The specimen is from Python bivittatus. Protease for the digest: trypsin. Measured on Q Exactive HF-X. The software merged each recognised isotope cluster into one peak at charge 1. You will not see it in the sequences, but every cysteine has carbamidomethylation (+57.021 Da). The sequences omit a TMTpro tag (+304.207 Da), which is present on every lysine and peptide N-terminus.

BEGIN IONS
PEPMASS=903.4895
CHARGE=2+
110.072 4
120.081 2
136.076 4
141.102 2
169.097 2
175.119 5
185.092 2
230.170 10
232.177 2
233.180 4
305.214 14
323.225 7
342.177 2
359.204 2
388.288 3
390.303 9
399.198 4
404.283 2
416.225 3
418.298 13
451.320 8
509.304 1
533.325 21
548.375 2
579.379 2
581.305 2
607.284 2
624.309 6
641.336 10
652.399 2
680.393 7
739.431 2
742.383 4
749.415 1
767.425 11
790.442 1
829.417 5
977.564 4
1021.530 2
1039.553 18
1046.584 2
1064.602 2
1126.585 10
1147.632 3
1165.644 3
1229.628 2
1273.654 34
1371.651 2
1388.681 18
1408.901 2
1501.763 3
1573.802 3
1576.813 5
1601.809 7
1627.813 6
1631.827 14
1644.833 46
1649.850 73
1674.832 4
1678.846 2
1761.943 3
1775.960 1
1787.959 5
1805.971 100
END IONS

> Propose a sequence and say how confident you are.
IDFSPLSTPQGPSR
ID confidence: high

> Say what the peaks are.
1805.971 prec, 1273.654 y12, 533.325 b2, 1039.553 y10, 1388.681 y13, 305.214 cleaved tag, 418.298 b1, 767.425 b4, 641.336 y6, 1126.585 y11, 390.303 a1, 680.393 b3, 624.309 y6-NH3, 175.119 y1, 829.417 y8, 977.564 b6, 399.198 y4-NH3, 742.383 y7, 416.225 y4, 1147.632 b8-H2O, 1165.644 b8, 652.399 a3, 120.081 imm. F, 1064.602 b7, 1046.584 b7-H2O, 739.431 a4, 359.204 y3, 1371.651 y13-NH3, 342.177 y3-NH3, 749.415 b4-H2O

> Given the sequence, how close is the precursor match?
Calculated m/z: 903.4895; error: 0.0 ppm.

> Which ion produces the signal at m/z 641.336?
m/z 641.336: y6, the last 6 residues (PQGPSR), charge 1+.

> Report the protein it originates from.
Rab3 GTPase-activating protein non-catalytic subunit (RAB3GAP2, A0A9F5IRE1), residues 175 to 188.

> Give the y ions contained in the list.
y1, y3, y4, y6, y7, y8, y10, y11, y12 and y13.